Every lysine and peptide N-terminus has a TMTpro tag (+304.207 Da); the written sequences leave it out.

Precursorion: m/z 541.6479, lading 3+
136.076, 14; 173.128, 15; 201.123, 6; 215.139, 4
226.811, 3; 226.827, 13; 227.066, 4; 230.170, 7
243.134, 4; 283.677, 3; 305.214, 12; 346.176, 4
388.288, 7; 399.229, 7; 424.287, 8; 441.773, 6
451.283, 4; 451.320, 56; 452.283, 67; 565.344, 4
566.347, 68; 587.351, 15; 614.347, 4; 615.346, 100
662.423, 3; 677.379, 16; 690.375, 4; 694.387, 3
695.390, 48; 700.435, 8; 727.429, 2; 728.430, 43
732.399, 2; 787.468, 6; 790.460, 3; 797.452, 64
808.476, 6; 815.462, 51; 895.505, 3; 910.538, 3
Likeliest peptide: FYLSLEDK
Probability: 0.99
Error: +0.4 ppm; Cleavages seen: 7 of 7; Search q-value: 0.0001; Organism: Bdellovibrio bacteriovorus; Measured neutral mass: 1621.922 Da; Stretches of unproven order: none
Matched peaks:
136.076, 14 imm(Y); 173.128, 15 int. LS-CO; 201.123, 6 int. LS; 215.139, 4 int. LE-CO
226.811, 3 ?; 226.827, 13 ?; 227.066, 4 ?; 230.170, 7 ?
243.134, 4 int. LE; 283.677, 3 y(2)++; 305.214, 12 tag ion; 346.176, 4 ?
388.288, 7 ?; 399.229, 7 ?; 424.287, 8 a(1); 441.773, 6 ?
451.283, 4 ?; 451.320, 56 y(1); 452.283, 67 b(1); 565.344, 4 ?
566.347, 68 y(2); 587.351, 15 a(2); 614.347, 4 ?; 615.346, 100 b(2)
662.423, 3 ?; 677.379, 16 y(3)-H2O; 690.375, 4 ?; 694.387, 3 ?
695.390, 48 y(3); 700.435, 8 a(3); 727.429, 2 ?; 728.430, 43 b(3)
732.399, 2 ?; 787.468, 6 a(4); 790.460, 3 y(4)-H2O; 797.452, 64 b(4)-H2O
808.476, 6 y(4); 815.462, 51 b(4); 895.505, 3 y(5); 910.538, 3 b(5)-H2O

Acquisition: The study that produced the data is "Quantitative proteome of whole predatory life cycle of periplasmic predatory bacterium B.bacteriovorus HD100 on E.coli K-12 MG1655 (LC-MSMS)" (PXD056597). The sample under study is from Bdellovibrio bacteriovorus HD100. Conditions of this sample: strain: HD100 and K-12 MG1655; material: cell pellet; genotype: wild type; medium: Ca/HEPES buffer. Digestion enzyme: trypsin. Spectrometer: Orbitrap Fusion Lumos.